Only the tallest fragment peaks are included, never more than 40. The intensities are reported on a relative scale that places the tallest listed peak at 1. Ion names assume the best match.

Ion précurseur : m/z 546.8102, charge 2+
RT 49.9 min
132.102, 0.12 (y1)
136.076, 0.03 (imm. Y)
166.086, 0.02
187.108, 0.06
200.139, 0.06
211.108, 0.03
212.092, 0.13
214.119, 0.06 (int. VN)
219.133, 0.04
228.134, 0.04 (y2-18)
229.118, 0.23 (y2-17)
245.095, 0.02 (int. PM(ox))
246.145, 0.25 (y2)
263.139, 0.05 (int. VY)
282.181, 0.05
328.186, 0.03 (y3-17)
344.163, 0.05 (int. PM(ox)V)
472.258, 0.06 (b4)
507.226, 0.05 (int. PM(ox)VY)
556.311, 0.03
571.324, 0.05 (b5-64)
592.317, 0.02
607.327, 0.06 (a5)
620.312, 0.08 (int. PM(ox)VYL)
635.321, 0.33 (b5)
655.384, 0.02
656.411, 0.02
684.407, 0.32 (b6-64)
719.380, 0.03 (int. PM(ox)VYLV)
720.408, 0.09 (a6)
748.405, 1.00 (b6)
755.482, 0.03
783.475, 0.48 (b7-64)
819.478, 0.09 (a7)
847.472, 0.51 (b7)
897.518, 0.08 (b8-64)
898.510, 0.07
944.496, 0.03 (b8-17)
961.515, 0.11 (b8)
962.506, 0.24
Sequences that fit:
1. KPM(ox)VYLVNL (secure)
Mods: oxidation on M3
Formula: C51H85N11O13S
Precursor error: +0.9 ppm
Matched intensity: 83%
Bond coverage: 5 of 8
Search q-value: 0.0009
Protein match: Obg-like ATPase 1 (OLA1, Q9NTK5)
Protein positions: 223-231
Species: Homo sapiens
Measured neutral mass: 1091.606 Da

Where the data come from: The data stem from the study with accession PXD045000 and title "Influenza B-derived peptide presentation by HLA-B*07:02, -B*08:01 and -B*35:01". This sample is of Homo sapiens origin. Cryomilled cell lysis, HLA-I immunoaffinity purification with W6/32, acid elution, RP-HPLC fractionation pooled into 9 pools, iRT peptides spiked; DDA LC-MS/MS on Q Exactive Plus. Sample conditions: strain: C1R.B*07:02; material: B-lymphoblastoid cells; genotype: transfected with HLA-B*07:02; treatment: uninfected; extract: HLA class I peptides immunopurified with W6/32 antibody; fraction: pool 8. Prep note: protease digestion skipped.